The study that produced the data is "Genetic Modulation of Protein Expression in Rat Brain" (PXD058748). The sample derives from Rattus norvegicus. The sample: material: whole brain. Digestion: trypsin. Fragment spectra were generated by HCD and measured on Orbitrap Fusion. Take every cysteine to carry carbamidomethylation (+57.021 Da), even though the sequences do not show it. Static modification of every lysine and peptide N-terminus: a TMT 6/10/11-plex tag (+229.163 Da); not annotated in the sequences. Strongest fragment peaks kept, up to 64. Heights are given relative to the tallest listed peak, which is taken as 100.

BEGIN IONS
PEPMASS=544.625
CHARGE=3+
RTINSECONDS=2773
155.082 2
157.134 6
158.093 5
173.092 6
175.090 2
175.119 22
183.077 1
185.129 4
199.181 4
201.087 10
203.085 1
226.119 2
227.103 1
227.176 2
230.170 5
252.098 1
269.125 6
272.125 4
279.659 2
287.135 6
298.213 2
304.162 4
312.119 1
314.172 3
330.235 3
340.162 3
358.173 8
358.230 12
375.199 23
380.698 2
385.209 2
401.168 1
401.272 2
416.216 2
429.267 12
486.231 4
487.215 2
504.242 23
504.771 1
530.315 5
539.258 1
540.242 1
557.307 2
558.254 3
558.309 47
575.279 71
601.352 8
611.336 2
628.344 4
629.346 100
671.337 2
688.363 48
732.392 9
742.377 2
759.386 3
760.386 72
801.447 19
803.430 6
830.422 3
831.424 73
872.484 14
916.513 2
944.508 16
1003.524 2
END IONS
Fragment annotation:
  175.119 y1
  304.162 y2
  375.199 y3
  504.242 y4
  575.279 y5
  688.363 y6
  801.447 y7
  872.484 y8
  1003.524 y9
  358.230 b1
  429.267 b2
  558.309 b3
  629.346 b4
  760.386 b5
  831.424 b6
  944.508 b7
  158.093 y1-17
  287.135 y2-17
  358.173 y3-17
  486.231 y4-18
  487.215 y4-17
  558.254 y5-17
  671.337 y6-17
  611.336 b4-18
  742.377 b5-18
  330.235 a1
  401.272 a2
  530.315 a3
  601.352 a4
  732.392 a5
  803.430 a6
  916.513 a7
  157.134 internal AL-28
  173.092 internal AE-28
  175.090 internal AM-28
  183.077 internal AE-18
  185.129 internal AL
  199.181 internal LL-28
  201.087 internal AE
  203.085 internal AM
  227.176 internal LL
  272.125 internal AEA
  298.213 internal ALL
  314.172 internal LAE
  385.209 internal LAEA
  401.168 internal AEAE
  230.170 cleaved tag
Assignment: QAEAMALLAEAER
Match confidence: confident
Other candidates: none
Molecular formula: C66[13C]4H119N18[15N]O23S; Calculated mass: 1630.8551 Da; Bond coverage: 12 of 12; Species: Rattus norvegicus; Observed mass: 1630.853 Da; Stretches of unproven order: none